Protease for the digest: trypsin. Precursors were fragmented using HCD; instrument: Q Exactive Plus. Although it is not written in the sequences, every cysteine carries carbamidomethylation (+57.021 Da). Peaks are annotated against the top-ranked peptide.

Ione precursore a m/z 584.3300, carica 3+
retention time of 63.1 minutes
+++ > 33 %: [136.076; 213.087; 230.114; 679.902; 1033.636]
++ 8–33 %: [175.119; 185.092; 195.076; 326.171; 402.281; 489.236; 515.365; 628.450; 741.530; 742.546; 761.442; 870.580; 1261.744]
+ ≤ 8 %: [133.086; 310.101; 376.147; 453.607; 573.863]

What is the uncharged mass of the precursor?
Computed: 1749.968 Da. Method: (m/z − 1.00728) × 3.

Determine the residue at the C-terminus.
Residue: arginine (R).

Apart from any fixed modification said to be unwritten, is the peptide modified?
None to report.

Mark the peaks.
136.076: immonium Y
175.119: y(1)+
213.087: b(2)-NH3+
230.114: b(2)+
326.171: PDL internal
376.147: b(3)-NH3+
402.281: y(3)+
453.607: y(11)+++
489.236: YPDL internal
515.365: y(4)+
573.863: y(9)++
628.450: y(5)+
679.902: y(11)++
741.530: y(6)+
761.442: y(12)++
870.580: y(7)+
1033.636: y(8)+
1261.744: y(10)+

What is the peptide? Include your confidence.
TQYPDLYELLLVKR - 99%